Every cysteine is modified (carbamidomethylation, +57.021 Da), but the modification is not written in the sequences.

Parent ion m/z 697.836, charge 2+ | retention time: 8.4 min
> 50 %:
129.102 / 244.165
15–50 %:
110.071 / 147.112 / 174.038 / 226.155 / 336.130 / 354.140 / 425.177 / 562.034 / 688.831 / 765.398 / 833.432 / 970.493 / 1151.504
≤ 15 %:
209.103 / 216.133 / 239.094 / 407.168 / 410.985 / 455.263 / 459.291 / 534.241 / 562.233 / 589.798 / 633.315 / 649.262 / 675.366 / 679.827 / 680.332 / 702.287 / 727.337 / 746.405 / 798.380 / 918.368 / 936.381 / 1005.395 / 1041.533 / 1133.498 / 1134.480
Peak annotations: 147.112 -> y(1), 244.165 -> y(2), 459.291 -> y(4), 675.366 -> y(6), 746.405 -> y(7), 833.432 -> y(8), 970.493 -> y(9), 1041.533 -> y(10), 589.798 -> y(11)^2, 633.315 -> y(12)^2, 354.140 -> b(3), 425.177 -> b(4), 562.233 -> b(5), 649.262 -> b(6), 936.381 -> b(9), 1151.504 -> b(11), 129.102 -> y(1)-18, 226.155 -> y(2)-18, 336.130 -> b(3)-18, 407.168 -> b(4)-18, 702.287 -> b(7)-18, 918.368 -> b(9)-18, 1005.395 -> b(10)-18, 1133.498 -> b(11)-18, 1134.480 -> b(11)-17, 534.241 -> a(5), 688.831 -> p-18^2, 209.103 -> internal HA, 216.133 -> internal SK, 110.071 -> imm H
Ranking:
* ESHAHSASESKPK (0.99)
Mods: none
Molecular formula: C57H91N19O22
Share of listed intensity explained: 78%
Bonds covered: 10 of 12
Protein match: Inactive tyrosine-protein kinase PRAG1 (PRAG1, Q86YV5)
Position in protein: 527-539
Neutral mass: 1393.657 Da

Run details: Biological source: Homo sapiens. Sample conditions: run type: fraction series; strain: HCCLM3; material: cells; health: hepatocellular carcinoma; method: Q Exactive, data-dependent LC-MS/MS. The method of fragmentation was HCD.